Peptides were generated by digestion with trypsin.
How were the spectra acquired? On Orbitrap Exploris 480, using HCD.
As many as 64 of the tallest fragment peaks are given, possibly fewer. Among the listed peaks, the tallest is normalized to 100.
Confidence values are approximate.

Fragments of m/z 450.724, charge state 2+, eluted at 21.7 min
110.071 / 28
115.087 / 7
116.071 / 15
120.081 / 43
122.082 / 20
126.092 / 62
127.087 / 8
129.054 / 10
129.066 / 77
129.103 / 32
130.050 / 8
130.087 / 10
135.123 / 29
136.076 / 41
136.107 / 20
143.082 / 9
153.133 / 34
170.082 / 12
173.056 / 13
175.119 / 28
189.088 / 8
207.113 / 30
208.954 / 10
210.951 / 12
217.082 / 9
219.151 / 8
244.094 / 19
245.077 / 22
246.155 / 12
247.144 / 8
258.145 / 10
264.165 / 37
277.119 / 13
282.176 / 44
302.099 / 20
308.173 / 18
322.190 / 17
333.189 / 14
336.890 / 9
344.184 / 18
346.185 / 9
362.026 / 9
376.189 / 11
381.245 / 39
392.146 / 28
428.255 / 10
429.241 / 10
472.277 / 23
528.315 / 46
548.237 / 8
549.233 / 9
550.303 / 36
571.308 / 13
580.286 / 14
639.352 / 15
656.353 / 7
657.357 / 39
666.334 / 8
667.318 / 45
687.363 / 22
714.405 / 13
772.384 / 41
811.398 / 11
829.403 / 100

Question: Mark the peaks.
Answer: y1 +K[+6.0201] 153.133; y2 +E 282.176; y3 +V 381.245; y4 +F 528.315; y5 +E 657.357; y6 +D 772.384; y7 +G 829.403; b2 +AG 129.066; b3 +D 244.094; y1-H2O 135.123; y1-NH3 136.107; y2-H2O 264.165; y5-H2O 639.352; y7-H2O 811.398; int GD 173.056; int DE-CO 217.082; int FV-CO 219.151; int DE 245.077; int FV 247.144; int EF 277.119; int GDE 302.099; int EFV 376.189; int DEF 392.146; imm F 120.081

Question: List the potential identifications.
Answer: AGDEFVEK[+6.0201] - firm, 99%

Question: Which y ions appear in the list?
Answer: y1, y2, y3, y4, y5, y6 and y7.

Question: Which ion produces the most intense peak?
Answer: The ion observed at m/z 829.403 is y7. It represents the last 7 residues (GDEFVEK), charge 1+.